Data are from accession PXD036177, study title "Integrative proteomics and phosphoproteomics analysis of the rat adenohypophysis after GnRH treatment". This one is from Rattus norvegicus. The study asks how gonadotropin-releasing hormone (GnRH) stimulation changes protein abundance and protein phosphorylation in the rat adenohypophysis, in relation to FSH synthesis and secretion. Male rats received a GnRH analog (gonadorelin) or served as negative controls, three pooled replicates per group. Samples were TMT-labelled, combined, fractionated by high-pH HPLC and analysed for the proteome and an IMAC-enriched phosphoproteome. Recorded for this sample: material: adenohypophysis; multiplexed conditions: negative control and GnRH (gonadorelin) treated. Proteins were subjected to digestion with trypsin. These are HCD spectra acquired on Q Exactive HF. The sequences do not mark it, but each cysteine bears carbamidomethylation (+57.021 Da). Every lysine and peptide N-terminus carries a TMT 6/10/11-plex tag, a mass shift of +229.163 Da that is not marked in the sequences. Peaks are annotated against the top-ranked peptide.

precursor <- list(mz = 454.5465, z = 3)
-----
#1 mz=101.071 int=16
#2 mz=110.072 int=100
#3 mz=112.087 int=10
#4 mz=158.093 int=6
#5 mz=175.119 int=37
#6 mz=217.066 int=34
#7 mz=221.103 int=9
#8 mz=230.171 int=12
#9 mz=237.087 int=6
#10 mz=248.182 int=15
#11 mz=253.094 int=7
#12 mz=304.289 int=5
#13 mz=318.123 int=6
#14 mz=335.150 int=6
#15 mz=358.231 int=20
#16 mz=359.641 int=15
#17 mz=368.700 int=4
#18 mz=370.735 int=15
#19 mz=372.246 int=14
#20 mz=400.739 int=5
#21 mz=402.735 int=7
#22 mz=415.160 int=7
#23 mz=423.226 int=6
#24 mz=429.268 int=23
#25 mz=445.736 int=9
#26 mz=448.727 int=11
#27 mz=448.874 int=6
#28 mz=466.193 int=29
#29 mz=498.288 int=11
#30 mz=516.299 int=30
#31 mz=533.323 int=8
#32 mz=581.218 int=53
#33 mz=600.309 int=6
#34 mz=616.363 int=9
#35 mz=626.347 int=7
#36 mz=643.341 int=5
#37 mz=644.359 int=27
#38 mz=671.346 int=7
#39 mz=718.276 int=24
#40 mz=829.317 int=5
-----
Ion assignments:
  101.071 Imm-Q
  110.072 Imm-H
  112.087 Imm-R-NH3
  158.093 y1-NH3
  175.119 y1
  230.171 intact tag
  253.094 internal HD
  318.123 y2-NH3
  335.150 y2
  358.231 b1
  359.641 y5(2+)
  415.160 y6-NH3(2+)
  429.268 b2
  448.727 b6(2+)
  448.874 parent-NH3(3+)
  466.193 y3
  498.288 b3-H2O
  516.299 b3
  581.218 y4
  616.363 a4
  626.347 b4-H2O
  644.359 b4
  718.276 y5
  829.317 y6-NH3
Plausible peptides:
1) QASQHDMCR, 0.99
Molecular formula: C50[13C]4H89N18[15N]O18S2
Calculated mass: 1360.6179 Da
Backbone bonds with an ion: 8 of 8
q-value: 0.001
Source protein: Histone deacetylase 3 (Hdac3, Q6P6W3)
Position in protein: 52-60
Residues whose order the peaks leave open: none